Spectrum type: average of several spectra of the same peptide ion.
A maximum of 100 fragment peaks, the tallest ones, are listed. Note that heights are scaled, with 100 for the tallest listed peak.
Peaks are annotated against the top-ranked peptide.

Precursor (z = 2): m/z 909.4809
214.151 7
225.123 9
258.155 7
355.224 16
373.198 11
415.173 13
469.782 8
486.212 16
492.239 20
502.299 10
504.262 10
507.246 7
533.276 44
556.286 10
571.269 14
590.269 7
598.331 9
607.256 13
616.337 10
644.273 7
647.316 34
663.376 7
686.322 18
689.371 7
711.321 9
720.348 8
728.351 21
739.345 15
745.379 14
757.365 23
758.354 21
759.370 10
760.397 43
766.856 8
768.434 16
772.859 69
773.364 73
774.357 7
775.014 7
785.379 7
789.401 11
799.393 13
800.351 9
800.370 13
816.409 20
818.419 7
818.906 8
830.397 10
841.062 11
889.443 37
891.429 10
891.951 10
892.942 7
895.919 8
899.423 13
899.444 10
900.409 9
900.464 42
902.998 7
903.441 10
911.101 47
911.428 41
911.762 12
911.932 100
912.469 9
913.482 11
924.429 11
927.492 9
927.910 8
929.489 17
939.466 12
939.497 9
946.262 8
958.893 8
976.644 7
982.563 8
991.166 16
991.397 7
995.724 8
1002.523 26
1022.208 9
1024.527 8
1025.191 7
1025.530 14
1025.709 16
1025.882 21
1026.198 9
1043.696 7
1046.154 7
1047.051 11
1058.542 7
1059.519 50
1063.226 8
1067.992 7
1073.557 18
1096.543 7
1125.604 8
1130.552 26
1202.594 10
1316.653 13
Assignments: 533.276 y4 | 647.316 y5 +N | 760.397 y6 +L | 889.443 y7 +E | 1002.523 y8 +I | 1073.557 y9 +A | 1202.594 y10 +E | 1316.653 y11 +N | 355.224 b3 +QLI | 502.299 b4 +F | 616.337 b5 +N | 745.379 b6 +E | 816.409 b7 +A | 929.489 b8 +I | 1058.542 b9 +E | 225.123 b2-NH3 | 598.331 b5-H2O | 728.351 b6-NH3 | 799.393 b7-NH3 | 912.469 b8-NH3 | 214.151 a2 | 900.464 precursor-H2O++ | 913.482 b8-NH3 isotope
ID: QLIFNEAIELNPNFR
Certainty: almost certain
Molecular formula: C83H128N22O24
Matched intensity: 28%
Residues whose order the peaks leave open: Q1-I3, P12-R15

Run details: Taxonomy: Zea mays. Dissociation method: CID.